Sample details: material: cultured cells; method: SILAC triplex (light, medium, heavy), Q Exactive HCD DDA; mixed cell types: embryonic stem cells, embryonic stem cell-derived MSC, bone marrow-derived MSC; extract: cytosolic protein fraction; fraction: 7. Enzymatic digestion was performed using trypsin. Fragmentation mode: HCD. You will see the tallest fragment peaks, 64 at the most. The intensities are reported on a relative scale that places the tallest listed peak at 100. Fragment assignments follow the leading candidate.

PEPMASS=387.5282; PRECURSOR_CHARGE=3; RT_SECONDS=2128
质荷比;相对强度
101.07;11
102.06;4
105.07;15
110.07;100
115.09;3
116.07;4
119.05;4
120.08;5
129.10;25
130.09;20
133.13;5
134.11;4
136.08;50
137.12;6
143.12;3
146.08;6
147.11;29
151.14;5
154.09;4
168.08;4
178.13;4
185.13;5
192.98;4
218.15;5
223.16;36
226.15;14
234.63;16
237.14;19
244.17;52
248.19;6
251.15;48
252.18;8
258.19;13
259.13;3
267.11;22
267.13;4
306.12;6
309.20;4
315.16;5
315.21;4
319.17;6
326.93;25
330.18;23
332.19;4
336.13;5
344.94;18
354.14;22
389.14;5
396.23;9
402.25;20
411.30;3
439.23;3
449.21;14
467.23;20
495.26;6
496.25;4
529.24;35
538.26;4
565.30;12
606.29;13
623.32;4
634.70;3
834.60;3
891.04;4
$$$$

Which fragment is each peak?
147.11 (y1), 218.15 (y2), 332.19 (y3), 495.26 (y4), 623.32 (y5), 267.11 (b2), 354.14 (b3), 467.23 (b4), 538.26 (b5), 129.10 (y1-H2O), 130.09 (y1-NH3), 315.16 (y3-NH3), 606.29 (y5-NH3), 439.23 (y8-NH3 2+), 336.13 (b3-H2O), 449.21 (b4-H2O), 101.07 (immonium Q), 102.06 (immonium E), 110.07 (immonium H), 136.08 (immonium Y)

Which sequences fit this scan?
HESLAQYNAK (99%)

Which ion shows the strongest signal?
m/z 110.07 is due to immonium H, that is, the immonium ion of histidine.

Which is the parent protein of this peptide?
Phosphatidylinositol 3-kinase regulatory subunit beta (PIK3R2, O00459), residues 407 to 416.

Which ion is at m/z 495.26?
The peak at m/z 495.26 belongs to y4, i.e. the last 4 residues (YNAK), charge 1+.

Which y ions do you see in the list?
y1, y2, y3, y4 and y5.